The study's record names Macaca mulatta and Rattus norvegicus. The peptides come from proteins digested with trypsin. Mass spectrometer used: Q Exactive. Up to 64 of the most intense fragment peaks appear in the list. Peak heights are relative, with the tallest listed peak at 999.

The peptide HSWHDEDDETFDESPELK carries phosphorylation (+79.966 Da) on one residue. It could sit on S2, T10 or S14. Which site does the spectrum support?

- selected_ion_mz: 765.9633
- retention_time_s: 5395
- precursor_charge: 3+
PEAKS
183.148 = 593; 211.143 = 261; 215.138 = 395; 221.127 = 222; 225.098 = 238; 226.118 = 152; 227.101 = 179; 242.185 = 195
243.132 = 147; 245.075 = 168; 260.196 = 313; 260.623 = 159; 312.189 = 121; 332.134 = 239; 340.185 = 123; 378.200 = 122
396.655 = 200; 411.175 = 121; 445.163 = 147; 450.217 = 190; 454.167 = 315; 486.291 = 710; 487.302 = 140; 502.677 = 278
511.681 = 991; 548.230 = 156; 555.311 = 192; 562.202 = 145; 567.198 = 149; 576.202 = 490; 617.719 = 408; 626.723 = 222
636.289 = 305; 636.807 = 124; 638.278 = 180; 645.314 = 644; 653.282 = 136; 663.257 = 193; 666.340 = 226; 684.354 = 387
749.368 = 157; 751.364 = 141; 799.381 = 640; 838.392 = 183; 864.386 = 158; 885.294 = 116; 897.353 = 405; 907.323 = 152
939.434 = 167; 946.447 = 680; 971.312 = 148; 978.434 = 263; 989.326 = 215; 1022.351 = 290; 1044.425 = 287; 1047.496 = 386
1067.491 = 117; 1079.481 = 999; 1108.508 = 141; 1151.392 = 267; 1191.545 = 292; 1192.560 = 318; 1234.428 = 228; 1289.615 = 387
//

Judged by b10++ at 626.723, y7+ at 897.353 and y8+ at 1044.425, the fit is to S14 and not to T10. Localization to S14 is in line with b8++ at 511.681, b9++ at 576.202 and y7+ at 897.353; localization to S2 is not. Site = S14; peptide = HSWHDEDDETFDES[Phospho]PELK.

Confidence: almost certain
Annotated peaks: 260.196 y2+ | 486.291 y4+ | 653.282 y5+ | 897.353 y7+ | 1044.425 y8+ | 225.098 b2+ | 411.175 b3+ | 548.230 b4+ | 663.257 b5+ | 332.134 b5++ | 396.655 b6++ | 907.323 b7+ | 454.167 b7++ | 1022.351 b8+ | 511.681 b8++ | 1151.392 b9+ | 576.202 b9++ | 626.723 b10++ | 242.185 y2-H2O+ | 555.311 y5-H3PO4+ | 684.354 y6-H3PO4+ | 799.381 y7-H3PO4+ | 946.447 y8-H3PO4+ | 1047.496 y9-H3PO4+ | 445.163 b7-H2O++ | 502.677 b8-H2O++ | 567.198 b9-H2O++ | 1234.428 b10-H2O+ | 617.719 b10-H2O++ | 215.138 int EL-CO | 227.101 int PE | 243.132 int EL | 245.075 int DE | 340.185 int PEL